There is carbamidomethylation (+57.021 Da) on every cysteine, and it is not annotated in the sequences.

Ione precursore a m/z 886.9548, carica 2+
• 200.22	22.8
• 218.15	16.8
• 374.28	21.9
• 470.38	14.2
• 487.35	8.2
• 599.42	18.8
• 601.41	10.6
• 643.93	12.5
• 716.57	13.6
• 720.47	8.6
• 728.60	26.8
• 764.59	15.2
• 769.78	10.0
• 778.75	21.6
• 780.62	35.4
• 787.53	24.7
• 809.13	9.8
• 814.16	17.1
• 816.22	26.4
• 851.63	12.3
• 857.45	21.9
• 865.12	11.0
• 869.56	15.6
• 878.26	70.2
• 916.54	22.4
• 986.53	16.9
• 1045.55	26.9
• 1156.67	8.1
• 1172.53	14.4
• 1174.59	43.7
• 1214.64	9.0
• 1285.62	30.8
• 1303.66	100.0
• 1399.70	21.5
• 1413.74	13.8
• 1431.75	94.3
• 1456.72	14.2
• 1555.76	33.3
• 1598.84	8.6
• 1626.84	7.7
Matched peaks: y2 +AK at 218.15, y4 +GV at 374.28, y5 +L at 487.35, y6 +N at 601.41, y8 +GE at 787.53, y9 +E at 916.54, y10 +E at 1045.55, y11 +E at 1174.59, y12 +E at 1303.66, y13 +K at 1431.75, y13++ at 716.57, y14++ +K at 780.62, y15++ +A at 816.22, y16++ +A at 851.63, b5 at 470.38, b6 +E at 599.42, b8 +EE at 857.45, b9 +E at 986.53, b11 +GE at 1172.53, b13 +NL at 1399.70, b14 +G at 1456.72, b15 +V at 1555.76, b16 +A at 1626.84, b16++ at 814.16, y2-H2O at 200.22, y11-H2O at 1156.67, y12-H2O at 1285.62, y13-H2O at 1413.74, a16 at 1598.84, precursor-H2O++ at 878.26
Ranking:
#1 AAAKKEEEEGENLGVAK (99%)
Modified residues: none
Calculated mass: 1771.8952 Da
Share of listed intensity explained: 85%
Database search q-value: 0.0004
Protein: Scaffold attachment factor B1-like isoform X1 (LOC110079251, A0A6J0TMR0)
Residues: 340-356
Organism: Pogona vitticeps
Observed mass: 1771.895 Da
Residues whose order the peaks leave open: G10-E11

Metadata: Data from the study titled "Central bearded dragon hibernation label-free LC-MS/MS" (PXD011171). The specimen is from Pogona vitticeps. Enzyme used for proteolysis: trypsin. MS used: Orbitrap Fusion Lumos. MS2 resolution: low (0.5 m/z tolerance).